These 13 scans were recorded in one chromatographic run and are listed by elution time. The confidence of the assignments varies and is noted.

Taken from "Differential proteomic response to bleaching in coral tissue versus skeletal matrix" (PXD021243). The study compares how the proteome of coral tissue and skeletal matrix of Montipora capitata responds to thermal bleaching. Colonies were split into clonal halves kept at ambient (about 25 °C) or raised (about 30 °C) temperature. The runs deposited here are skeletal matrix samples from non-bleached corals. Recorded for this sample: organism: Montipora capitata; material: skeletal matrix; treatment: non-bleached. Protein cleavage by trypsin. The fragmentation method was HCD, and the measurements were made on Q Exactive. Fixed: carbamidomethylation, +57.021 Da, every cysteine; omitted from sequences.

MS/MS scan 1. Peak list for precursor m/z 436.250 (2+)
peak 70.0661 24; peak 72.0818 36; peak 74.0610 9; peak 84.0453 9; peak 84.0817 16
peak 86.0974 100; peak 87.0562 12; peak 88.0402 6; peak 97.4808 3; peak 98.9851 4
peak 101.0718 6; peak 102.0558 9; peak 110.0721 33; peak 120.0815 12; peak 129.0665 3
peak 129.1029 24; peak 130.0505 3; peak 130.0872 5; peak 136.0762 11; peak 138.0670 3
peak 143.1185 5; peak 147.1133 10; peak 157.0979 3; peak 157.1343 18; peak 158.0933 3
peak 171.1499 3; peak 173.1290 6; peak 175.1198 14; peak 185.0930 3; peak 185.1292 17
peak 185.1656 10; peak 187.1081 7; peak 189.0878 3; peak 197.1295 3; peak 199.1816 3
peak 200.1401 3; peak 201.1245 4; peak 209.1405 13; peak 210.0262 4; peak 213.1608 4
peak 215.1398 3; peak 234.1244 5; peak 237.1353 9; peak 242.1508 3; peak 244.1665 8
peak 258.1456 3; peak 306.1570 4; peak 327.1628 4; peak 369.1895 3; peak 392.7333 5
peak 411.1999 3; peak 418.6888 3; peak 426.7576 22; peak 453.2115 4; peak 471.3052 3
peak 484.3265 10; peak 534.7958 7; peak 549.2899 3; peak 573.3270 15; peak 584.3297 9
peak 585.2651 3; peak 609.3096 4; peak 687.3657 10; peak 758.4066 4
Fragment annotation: 70.0661 [P immonium]; 74.0610 [T immonium]; 84.0817 [K-NH3 immonium]; 86.0974 [L/I immonium]; 87.0562 [N immonium]; 88.0402 [D immonium]; 129.1029 [y1-H2O]; 130.0872 [y1-NH3]; 147.1133 [y1]; 157.1343 [a2]; 185.1292 [b2]; 573.3270 [y5]; 687.3657 [y6]; 758.4066 [y7]
Leading candidate: LANPTLDK
Confidence in the match: leaning
Could also be: none close

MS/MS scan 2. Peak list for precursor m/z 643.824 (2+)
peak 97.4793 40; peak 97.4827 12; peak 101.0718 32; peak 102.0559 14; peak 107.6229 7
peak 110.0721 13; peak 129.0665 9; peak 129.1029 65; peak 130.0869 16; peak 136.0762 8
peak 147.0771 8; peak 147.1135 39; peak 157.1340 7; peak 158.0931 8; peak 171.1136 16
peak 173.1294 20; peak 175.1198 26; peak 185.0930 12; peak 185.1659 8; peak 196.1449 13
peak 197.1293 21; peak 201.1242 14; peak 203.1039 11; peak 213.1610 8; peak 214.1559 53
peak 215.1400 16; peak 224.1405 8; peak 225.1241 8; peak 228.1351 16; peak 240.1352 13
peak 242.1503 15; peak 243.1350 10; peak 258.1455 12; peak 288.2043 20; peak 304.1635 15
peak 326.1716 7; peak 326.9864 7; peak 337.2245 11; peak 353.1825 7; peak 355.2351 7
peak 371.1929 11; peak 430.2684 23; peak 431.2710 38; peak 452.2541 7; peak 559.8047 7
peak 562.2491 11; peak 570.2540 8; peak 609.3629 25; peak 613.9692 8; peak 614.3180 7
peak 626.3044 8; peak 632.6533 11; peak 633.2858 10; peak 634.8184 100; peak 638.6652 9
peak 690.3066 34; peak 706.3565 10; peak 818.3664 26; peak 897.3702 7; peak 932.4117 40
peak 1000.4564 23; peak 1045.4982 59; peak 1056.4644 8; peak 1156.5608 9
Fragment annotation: 101.0718 [a1]; 102.0559 [E immonium]; 129.0665 [internal GA]; 158.0931 [y1-NH3]; 175.1198 [y1]; 214.1559 [a2]; 224.1405 [b2-H2O]; 225.1241 [b2-NH3]; 228.1351 [internal LN]; 242.1503 [b2]; 304.1635 [y2]; 337.2245 [b3-H2O]; 355.2351 [b3]; 452.2541 [b4-NH3]; 562.2491 [y4]; 633.2858 [y5]; 634.8184 [p-H2O 2+]; 690.3066 [y6]; 818.3664 [y7]; 932.4117 [y8]; 1045.4982 [y9]
Leading candidate: QILNQGAEEER
Confidence in the match: confident
Could also be: none close
Matched intensity: 44%
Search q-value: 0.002

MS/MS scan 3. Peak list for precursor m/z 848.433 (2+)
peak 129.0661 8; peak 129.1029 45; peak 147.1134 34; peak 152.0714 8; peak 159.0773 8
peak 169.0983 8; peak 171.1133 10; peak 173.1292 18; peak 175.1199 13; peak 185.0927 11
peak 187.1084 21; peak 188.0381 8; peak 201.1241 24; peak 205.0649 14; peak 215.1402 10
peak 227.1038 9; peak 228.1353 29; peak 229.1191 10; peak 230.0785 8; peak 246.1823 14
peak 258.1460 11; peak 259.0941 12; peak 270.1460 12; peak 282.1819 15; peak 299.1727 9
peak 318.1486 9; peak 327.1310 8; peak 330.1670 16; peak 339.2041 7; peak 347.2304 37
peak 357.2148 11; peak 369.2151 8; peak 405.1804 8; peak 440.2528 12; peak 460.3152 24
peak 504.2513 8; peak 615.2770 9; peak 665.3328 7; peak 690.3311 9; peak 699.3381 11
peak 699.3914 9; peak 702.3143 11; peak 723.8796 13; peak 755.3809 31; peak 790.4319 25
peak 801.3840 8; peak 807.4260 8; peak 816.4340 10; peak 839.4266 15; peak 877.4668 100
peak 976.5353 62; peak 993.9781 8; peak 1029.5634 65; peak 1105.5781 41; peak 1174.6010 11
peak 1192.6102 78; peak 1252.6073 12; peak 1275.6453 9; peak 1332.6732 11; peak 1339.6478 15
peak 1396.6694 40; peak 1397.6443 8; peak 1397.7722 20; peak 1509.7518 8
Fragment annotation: 129.1029 [y1-H2O]; 147.1134 [y1]; 169.0983 [b2-H2O]; 171.1133 [internal IG]; 173.1292 [internal SI-CO]; 187.1084 [b2]; 201.1241 [internal SI]; 205.0649 [internal GM[Oxidation]]; 215.1402 [internal IT]; 229.1191 [internal EV]; 246.1823 [y2]; 258.1460 [internal SIG]; 282.1819 [b3-H2O]; 318.1486 [internal IGM[Oxidation]]; 339.2041 [b4-H2O]; 347.2304 [y3]; 357.2148 [b4]; 405.1804 [internal SIGM[Oxidation]]; 440.2528 [b5-CH4SO]; 460.3152 [y4]; 504.2513 [b5]; 690.3311 [y13-NH3 2+]; 702.3143 [b7-H2O]; 755.3809 [y14 2+]; 790.4319 [y7]; 801.3840 [b8-H2O]; 816.4340 [p-CH4SO 2+]; 839.4266 [p-H2O 2+]; 877.4668 [y8]; 976.5353 [y9]; 1105.5781 [y10]; 1174.6010 [y11-H2O]; 1192.6102 [y11]; 1275.6453 [y12-CH4SO]; 1332.6732 [y13-CH4SO]; 1339.6478 [y12]; 1396.6694 [y13]; 1509.7518 [y14]
Leading candidate: VSIGM[Oxidation]SEVSSNEITVK
Confidence in the match: confident
Could also be: none close
Matched intensity: 71%
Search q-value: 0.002

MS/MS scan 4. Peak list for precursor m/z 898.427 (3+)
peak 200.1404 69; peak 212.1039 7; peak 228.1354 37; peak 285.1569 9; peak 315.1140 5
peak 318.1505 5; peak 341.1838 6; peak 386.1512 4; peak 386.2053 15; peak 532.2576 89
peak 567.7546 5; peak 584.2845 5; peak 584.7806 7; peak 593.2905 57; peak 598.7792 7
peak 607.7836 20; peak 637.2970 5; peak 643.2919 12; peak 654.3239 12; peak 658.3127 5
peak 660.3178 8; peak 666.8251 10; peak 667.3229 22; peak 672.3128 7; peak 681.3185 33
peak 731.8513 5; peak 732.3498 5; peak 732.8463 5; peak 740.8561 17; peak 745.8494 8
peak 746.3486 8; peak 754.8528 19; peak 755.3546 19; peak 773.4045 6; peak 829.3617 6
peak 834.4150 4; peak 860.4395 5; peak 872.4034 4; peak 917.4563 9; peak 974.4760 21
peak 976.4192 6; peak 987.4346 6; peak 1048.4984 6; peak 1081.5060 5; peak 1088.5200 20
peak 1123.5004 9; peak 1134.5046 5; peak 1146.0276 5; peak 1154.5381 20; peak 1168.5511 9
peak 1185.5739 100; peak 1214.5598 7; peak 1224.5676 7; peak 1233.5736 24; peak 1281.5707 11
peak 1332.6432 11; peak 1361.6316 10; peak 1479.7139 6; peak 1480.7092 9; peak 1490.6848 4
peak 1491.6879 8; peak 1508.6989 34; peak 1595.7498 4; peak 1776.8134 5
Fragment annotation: nothing assigned
Leading candidate: unknown

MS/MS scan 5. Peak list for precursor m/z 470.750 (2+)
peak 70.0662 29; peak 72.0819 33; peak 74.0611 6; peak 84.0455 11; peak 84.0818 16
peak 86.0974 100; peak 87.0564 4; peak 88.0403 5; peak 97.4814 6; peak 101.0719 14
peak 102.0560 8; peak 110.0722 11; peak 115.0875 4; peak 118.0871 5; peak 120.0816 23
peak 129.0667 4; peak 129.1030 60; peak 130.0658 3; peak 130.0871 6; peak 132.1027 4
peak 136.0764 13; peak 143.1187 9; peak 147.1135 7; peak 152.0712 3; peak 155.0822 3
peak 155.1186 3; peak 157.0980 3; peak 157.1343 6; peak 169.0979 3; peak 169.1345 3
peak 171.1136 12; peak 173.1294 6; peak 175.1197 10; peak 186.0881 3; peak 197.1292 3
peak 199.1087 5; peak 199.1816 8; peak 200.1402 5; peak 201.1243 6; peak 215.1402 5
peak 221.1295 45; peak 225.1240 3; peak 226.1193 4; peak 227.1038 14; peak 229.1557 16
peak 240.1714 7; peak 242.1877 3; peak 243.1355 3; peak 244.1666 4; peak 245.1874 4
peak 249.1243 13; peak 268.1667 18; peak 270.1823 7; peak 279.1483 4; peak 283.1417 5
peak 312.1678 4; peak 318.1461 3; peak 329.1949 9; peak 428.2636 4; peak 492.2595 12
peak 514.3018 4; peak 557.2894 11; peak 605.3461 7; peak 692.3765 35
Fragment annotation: 70.0662 [P immonium]; 74.0611 [a1]; 86.0974 [L/I immonium]; 120.0816 [F immonium]; 136.0764 [Y immonium]; 155.0822 [internal PG]; 173.1294 [internal SI-CO]; 175.1197 [y1]; 201.1243 [internal SI]; 221.1295 [a2]; 249.1243 [b2]; 312.1678 [y3-NH3]; 318.1461 [b3-H2O]; 329.1949 [y3]; 492.2595 [y4]; 605.3461 [y5]; 692.3765 [y6]
Leading candidate: TFSIYPGR
Confidence in the match: confident
Could also be: none close
Matched intensity: 46%
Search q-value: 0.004

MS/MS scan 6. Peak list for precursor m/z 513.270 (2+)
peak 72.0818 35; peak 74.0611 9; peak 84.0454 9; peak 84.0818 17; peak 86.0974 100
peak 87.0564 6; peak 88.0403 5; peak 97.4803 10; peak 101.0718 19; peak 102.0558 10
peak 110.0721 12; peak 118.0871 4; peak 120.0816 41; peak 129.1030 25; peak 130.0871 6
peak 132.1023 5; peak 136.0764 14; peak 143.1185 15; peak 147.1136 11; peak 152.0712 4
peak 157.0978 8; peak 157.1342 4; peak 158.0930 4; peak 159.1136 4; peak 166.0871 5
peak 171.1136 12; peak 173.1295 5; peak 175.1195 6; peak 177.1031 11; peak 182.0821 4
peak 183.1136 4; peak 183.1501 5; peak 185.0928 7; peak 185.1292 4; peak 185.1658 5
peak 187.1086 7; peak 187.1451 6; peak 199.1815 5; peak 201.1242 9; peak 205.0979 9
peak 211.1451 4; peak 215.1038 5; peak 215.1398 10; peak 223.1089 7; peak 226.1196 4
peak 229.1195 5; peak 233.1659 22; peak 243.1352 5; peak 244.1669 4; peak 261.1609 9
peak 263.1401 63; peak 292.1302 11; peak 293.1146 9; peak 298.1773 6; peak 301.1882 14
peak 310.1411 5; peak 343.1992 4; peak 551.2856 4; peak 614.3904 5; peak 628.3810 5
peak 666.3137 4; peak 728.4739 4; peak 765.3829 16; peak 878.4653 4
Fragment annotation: 72.0818 [V immonium]; 84.0454 [E-H2O immonium]; 84.0818 [K-NH3 immonium]; 86.0974 [L/I immonium]; 88.0403 [D immonium]; 101.0718 [Q immonium]; 102.0558 [E immonium]; 120.0816 [F immonium]; 129.1030 [y1-H2O]; 130.0871 [y1-NH3]; 147.1136 [y1]; 233.1659 [a2]; 261.1609 [b2]; 551.2856 [y4]; 666.3137 [y5]; 765.3829 [y6]; 878.4653 [y7]
Leading candidate: FLVDEFQK
Confidence in the match: fairly confident
Could also be: none close
Matched intensity: 48%
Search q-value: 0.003

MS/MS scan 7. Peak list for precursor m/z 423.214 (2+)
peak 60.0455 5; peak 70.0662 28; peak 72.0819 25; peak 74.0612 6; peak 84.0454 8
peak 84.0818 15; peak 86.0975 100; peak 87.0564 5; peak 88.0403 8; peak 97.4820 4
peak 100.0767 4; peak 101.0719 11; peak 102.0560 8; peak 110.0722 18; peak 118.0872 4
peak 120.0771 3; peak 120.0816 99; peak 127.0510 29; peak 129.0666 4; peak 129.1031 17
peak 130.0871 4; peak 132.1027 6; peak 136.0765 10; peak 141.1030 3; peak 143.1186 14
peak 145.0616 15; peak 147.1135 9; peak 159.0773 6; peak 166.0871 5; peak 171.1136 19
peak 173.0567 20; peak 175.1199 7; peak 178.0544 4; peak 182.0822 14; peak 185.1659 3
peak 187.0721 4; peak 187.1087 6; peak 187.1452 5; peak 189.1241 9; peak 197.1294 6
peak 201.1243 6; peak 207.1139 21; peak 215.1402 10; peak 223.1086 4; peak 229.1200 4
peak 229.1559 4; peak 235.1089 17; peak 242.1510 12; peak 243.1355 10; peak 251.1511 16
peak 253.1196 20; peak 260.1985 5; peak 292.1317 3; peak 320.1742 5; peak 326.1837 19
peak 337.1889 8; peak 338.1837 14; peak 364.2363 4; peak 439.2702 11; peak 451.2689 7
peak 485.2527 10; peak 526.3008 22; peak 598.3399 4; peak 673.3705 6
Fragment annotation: 60.0455 [S immonium]; 86.0975 [L/I immonium]; 88.0403 [D immonium]; 110.0722 [H immonium]; 120.0816 [F immonium]; 145.0616 [a2]; 171.1136 [y2-H2O]; 173.0567 [b2]; 189.1241 [y2]; 201.1243 [internal SI]; 207.1139 [internal FS-CO]; 235.1089 [internal FS]; 251.1511 [internal IH]; 292.1317 [a3]; 320.1742 [internal SIH-H2O]; 326.1837 [y3]; 337.1889 [y6 2+]; 338.1837 [internal SIH]; 364.2363 [internal IHI]; 439.2702 [y4]; 451.2689 [internal SIHI]; 485.2527 [internal FSIH]; 526.3008 [y5]; 673.3705 [y6]
Leading candidate: GDFSIHIG
Confidence in the match: leaning
Could also be: none close

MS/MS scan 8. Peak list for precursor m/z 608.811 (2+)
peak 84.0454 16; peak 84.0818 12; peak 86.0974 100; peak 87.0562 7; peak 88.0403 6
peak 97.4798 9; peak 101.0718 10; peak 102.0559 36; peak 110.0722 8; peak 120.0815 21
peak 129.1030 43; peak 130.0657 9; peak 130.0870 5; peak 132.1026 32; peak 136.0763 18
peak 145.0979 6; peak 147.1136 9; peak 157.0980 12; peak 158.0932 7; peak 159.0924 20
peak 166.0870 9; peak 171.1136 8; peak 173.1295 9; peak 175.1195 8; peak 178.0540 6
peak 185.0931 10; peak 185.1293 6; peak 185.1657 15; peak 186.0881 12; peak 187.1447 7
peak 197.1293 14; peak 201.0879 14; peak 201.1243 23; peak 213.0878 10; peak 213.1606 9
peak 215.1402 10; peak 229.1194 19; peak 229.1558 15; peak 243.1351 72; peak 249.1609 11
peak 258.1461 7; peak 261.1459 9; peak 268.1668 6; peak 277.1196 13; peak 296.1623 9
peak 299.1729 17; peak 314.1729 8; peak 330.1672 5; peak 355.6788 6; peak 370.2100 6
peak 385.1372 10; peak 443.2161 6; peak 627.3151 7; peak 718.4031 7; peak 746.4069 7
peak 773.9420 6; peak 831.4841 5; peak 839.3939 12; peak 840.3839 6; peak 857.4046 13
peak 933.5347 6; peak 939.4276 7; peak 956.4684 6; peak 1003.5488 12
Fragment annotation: 84.0454 [E-H2O immonium]; 86.0974 [L/I immonium]; 87.0562 [a1]; 101.0718 [Q immonium]; 102.0559 [E immonium]; 132.1026 [y1]; 158.0932 [a2]; 186.0881 [b2]; 243.1351 [y2-H2O]; 261.1459 [y2]; 299.1729 [b3]; 330.1672 [internal TEV]; 370.2100 [b4]; 627.3151 [b6]; 839.3939 [b8-H2O]; 840.3839 [b8-NH3]; 857.4046 [b8]; 956.4684 [b9]
Leading candidate: NALAQETEVEL
Confidence in the match: confident
Could also be: none close
Matched intensity: 43%
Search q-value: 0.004

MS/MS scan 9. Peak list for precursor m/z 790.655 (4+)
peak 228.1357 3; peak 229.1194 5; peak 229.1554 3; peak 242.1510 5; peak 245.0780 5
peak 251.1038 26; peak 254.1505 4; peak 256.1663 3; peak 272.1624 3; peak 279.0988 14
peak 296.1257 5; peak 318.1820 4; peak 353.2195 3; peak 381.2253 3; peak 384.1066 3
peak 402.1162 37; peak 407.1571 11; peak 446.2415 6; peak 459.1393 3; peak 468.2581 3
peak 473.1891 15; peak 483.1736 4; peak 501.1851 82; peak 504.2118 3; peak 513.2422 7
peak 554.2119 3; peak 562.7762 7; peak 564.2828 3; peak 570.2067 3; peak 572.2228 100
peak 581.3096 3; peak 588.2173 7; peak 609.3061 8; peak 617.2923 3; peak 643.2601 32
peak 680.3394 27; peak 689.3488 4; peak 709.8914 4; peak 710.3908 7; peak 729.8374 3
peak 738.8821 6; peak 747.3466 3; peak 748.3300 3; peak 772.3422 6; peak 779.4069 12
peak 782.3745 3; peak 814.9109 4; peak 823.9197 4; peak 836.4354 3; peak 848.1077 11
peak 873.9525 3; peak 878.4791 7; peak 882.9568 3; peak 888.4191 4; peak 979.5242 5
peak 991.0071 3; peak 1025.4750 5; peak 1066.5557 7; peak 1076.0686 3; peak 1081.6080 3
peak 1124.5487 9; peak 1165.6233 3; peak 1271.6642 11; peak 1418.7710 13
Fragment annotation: 251.1038 [a2]; 254.1505 [internal VPG]; 256.1663 [internal GVV]; 279.0988 [b2]; 353.2195 [internal VPGV]; 381.2253 [y3]; 407.1571 [b3]; 468.2581 [y4]; 504.2118 [b4]; 617.2923 [b5]; 680.3394 [y6]; 709.8914 [y14 2+]; 710.3908 [y14 2+ M+1]; 779.4069 [y7]; 848.1077 [y25 3+]; 878.4791 [y8]; 979.5242 [y9]; 1066.5557 [y10]; 1165.6233 [y11]; 1271.6642 [y25 2+]; 1418.7710 [y14]
Leading candidate: DYQPIPGMSETATIHVPGVVSTVVPDSPHK as its M+1 isotope
Confidence in the match: fairly confident
Could also be: none close
Matched intensity: 30%
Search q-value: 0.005

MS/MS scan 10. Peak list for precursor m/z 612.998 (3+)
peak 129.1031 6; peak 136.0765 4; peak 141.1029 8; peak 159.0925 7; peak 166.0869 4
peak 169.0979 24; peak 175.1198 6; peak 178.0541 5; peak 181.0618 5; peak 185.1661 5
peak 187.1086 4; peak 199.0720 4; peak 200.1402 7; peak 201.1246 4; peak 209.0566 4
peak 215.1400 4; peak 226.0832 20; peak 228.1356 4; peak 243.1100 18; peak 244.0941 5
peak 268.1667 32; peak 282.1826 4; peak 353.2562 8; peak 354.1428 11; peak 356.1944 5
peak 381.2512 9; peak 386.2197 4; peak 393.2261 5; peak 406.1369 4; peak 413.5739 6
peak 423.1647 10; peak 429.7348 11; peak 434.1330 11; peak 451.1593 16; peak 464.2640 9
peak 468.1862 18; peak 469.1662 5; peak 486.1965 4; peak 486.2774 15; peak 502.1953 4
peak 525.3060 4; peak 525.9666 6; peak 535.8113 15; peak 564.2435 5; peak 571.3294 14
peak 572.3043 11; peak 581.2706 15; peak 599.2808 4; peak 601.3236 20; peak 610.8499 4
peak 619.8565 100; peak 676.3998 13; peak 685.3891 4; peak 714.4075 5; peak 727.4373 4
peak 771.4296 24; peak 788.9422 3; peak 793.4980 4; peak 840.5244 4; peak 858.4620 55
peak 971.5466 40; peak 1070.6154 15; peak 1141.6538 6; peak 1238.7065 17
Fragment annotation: 175.1198 [y1]; 356.1944 [internal QNI]; 386.2197 [y7 2+]; 393.2261 [y3]; 429.7348 [y8 2+]; 464.2640 [y4]; 486.2774 [y9 2+]; 525.3060 [internal PQVIS]; 535.8113 [y10 2+]; 601.3236 [y5]; 714.4075 [y6]; 771.4296 [y7]; 858.4620 [y8]; 971.5466 [y9]; 1070.6154 [y10]
Leading candidate: EGQNIPQVISGLHAFAR
Confidence in the match: confident
Could also be: none close
Matched intensity: 32%
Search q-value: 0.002

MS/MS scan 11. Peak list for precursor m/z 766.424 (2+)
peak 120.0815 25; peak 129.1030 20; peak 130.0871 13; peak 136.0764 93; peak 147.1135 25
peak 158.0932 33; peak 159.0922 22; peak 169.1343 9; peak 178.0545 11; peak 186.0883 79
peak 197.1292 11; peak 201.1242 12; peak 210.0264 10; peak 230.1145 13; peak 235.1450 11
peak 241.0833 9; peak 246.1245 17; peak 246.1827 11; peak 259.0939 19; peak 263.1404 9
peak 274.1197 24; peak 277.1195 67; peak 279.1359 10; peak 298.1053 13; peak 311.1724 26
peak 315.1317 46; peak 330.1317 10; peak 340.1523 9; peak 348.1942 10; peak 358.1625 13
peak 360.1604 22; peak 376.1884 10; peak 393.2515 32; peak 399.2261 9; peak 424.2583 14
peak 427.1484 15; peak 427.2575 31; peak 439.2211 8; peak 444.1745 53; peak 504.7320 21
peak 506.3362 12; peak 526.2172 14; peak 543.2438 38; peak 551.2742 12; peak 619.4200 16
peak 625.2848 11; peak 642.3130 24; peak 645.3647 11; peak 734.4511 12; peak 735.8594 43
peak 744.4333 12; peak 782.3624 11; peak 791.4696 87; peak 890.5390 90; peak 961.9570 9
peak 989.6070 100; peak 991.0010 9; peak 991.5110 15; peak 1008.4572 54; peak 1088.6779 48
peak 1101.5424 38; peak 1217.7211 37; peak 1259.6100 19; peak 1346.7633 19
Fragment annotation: 120.0815 [F immonium]; 129.1030 [y1-H2O]; 130.0871 [y1-NH3]; 147.1135 [y1]; 158.0932 [a2]; 186.0883 [b2]; 241.0833 [internal EE-H2O]; 246.1827 [y2]; 259.0939 [internal EE]; 298.1053 [b3-NH3]; 315.1317 [b3]; 330.1317 [internal AEE]; 340.1523 [internal EEV-H2O]; 358.1625 [internal EEV]; 393.2515 [y3]; 399.2261 [internal GDII]; 427.1484 [b4-NH3]; 427.2575 [internal EVVV]; 444.1745 [b4]; 506.3362 [y4]; 526.2172 [b5-NH3]; 543.2438 [b5]; 619.4200 [y5]; 625.2848 [b6-NH3]; 642.3130 [b6]; 734.4511 [y6]; 791.4696 [y7]; 890.5390 [y8]; 989.6070 [y9]; 1088.6779 [y10]; 1217.7211 [y11]; 1346.7633 [y12]
Leading candidate: NAEEVVVGDIIFVK
Confidence in the match: confident
Could also be: none close
Matched intensity: 60%
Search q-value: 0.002

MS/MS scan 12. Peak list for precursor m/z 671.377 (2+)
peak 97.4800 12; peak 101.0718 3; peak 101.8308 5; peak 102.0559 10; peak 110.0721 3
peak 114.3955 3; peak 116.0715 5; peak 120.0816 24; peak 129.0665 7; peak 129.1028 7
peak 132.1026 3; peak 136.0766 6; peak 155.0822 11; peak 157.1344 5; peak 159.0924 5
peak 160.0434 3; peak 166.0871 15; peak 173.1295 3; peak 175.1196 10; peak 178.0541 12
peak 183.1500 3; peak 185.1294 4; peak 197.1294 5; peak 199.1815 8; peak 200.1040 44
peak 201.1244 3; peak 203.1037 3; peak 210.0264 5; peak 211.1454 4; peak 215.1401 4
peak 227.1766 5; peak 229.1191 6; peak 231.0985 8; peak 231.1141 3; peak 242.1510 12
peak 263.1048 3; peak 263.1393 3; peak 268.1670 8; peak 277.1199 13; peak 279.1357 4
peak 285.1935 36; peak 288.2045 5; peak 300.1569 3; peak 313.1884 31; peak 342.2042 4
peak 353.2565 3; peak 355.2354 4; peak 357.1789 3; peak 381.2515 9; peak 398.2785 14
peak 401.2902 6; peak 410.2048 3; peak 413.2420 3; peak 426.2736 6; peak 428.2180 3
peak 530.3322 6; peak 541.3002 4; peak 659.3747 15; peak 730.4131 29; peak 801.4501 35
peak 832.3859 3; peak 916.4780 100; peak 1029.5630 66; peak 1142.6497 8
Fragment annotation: 101.0718 [a2]; 102.0559 [E immonium]; 129.0665 [b2]; 157.1344 [internal AL-CO]; 175.1196 [y1]; 185.1294 [internal AL]; 199.1815 [internal LL-CO]; 200.1040 [b3]; 201.1244 [internal LD-CO]; 227.1766 [internal LL]; 229.1191 [internal LD]; 242.1510 [internal GAL]; 285.1935 [a4]; 288.2045 [y2]; 300.1569 [internal LDA]; 313.1884 [b4]; 342.2042 [internal LLD]; 355.2354 [internal GALL]; 398.2785 [a5]; 401.2902 [y3]; 413.2420 [internal ALLD]; 426.2736 [b5]; 530.3322 [y4]; 541.3002 [b6]; 659.3747 [y5]; 730.4131 [y6]; 801.4501 [y7]; 916.4780 [y8]; 1029.5630 [y9]; 1142.6497 [y10]
Leading candidate: AGALLDAAEELLR
Confidence in the match: confident
Could also be: none close
Matched intensity: 71%
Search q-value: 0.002

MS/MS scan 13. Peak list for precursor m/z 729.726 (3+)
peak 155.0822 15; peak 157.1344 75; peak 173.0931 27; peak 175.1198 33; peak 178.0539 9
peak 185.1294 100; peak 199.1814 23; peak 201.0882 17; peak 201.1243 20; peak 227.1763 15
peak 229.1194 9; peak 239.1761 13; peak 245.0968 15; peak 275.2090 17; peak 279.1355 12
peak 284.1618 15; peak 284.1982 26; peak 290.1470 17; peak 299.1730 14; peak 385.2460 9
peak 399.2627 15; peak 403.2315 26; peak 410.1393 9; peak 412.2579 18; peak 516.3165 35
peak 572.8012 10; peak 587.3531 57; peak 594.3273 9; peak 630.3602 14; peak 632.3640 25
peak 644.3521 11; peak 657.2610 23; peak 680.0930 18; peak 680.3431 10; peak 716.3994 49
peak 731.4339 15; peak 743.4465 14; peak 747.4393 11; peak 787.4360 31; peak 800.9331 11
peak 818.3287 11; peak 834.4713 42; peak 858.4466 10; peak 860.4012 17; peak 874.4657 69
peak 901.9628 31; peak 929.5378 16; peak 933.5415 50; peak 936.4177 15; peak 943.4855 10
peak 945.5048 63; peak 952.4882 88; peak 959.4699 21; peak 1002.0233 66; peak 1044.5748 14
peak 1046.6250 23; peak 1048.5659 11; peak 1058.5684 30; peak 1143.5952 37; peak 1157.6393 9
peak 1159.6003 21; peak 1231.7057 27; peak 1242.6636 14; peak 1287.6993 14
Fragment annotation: 157.1344 [a2]; 173.0931 [internal AE-CO]; 175.1198 [y1]; 185.1294 [b2]; 199.1814 [internal LL-CO]; 201.0882 [internal AE]; 201.1243 [internal VT]; 227.1763 [internal LL]; 229.1194 [internal LD]; 284.1982 [b3]; 290.1470 [y2]; 385.2460 [b4]; 403.2315 [y3]; 516.3165 [y4]; 587.3531 [y5]; 644.3521 [y12 2+]; 716.3994 [y6]; 787.4360 [y7]; 800.9331 [y15 2+]; 858.4466 [y16 2+]; 874.4657 [y8]; 901.9628 [y17 2+]; 943.4855 [y18-H2O 2+]; 945.5048 [y9]; 952.4882 [y18 2+]; 1002.0233 [y19 2+]; 1044.5748 [y10]; 1058.5684 [y20 2+]; 1143.5952 [b11]; 1159.6003 [y11]; 1242.6636 [b12]; 1287.6993 [y12]
Leading candidate: ALVTSDELAKDVASAEALLDR
Confidence in the match: confident
Could also be: none close
Matched intensity: 66%
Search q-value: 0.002